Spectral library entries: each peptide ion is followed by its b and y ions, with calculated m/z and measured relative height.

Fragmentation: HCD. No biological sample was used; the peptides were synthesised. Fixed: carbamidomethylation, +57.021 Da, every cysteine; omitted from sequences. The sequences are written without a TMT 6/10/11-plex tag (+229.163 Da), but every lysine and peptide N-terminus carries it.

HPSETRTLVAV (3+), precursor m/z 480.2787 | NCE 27
BEGIN PEAKS
118.086, 240 y1
189.123, 290 y2
276.161, 40 b3++
288.192, 10 y3
340.682, 20 b4++
367.229, 260 b1
469.256, 20 b6++
519.780, 20 b7++
536.803, 100 y10++
576.322, 290 b8++
625.856, 980 b9++
661.375, 1000 b10++
680.357, 10 b4
759.472, 20 y7
888.515, 40 y8
975.547, 20 y9
END PEAKS

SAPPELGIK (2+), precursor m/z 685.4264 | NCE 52
BEGIN PEAKS
317.202, 1000 b1
330.236, 20 y4++
376.276, 350 y1
388.239, 370 b2
485.292, 40 b3
489.360, 70 y2
546.381, 160 y3
659.465, 100 y4
711.387, 40 b5
788.508, 20 y5
824.472, 20 b6
885.561, 40 y6
982.613, 10 y7
END PEAKS

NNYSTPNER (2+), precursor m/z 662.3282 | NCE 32
BEGIN PEAKS
175.119, 550 y1
304.162, 60 y2
344.213, 210 b1
458.256, 190 b2
515.257, 260 y4
616.305, 100 y5
621.319, 310 b3
703.337, 250 y6
708.351, 300 b4
809.399, 1000 b5
866.400, 220 y7
980.443, 280 y8
1020.495, 190 b7
1149.537, 530 b8
END PEAKS